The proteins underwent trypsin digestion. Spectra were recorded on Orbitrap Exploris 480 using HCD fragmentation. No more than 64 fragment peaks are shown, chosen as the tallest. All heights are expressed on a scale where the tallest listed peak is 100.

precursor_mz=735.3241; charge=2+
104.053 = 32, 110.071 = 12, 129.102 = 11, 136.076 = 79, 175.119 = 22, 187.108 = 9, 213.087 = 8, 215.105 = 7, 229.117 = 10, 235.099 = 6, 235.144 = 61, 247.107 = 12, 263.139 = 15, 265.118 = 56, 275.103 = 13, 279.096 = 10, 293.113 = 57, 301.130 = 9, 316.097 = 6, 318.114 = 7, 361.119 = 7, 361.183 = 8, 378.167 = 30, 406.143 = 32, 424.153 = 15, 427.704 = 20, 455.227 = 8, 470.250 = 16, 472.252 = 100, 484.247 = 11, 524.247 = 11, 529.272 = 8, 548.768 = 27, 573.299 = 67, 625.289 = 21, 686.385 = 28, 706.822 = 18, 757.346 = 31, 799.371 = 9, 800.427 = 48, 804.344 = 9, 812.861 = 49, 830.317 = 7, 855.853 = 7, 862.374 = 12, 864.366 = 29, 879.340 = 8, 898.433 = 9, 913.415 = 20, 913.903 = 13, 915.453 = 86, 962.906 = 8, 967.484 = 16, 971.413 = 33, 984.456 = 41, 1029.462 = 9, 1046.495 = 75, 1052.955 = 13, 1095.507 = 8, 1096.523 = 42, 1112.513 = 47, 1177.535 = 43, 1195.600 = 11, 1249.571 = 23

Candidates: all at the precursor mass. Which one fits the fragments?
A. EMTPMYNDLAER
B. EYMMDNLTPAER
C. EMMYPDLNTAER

The peptide is EYMMDNLTPAER (B). Matched b and y ions per candidate: 1 for A, 10 for B and 2 for C.

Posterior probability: 0.99
Labelled peaks:
ion	m/z
imm(M)	104.053
imm(Y)	136.076
y1	175.119
a2	265.118
b2-H2O	275.103
b2	293.113
MDN internal	361.119
b3-H2O	406.143
b3	424.153
y4-NH3	455.227
y4	472.252
y5	573.299
y6	686.385
y7	800.427
b7-H2O	879.340
y8-NH3	898.433
y8	915.453
y9-NH3	1029.462
y9	1046.495
y10	1177.535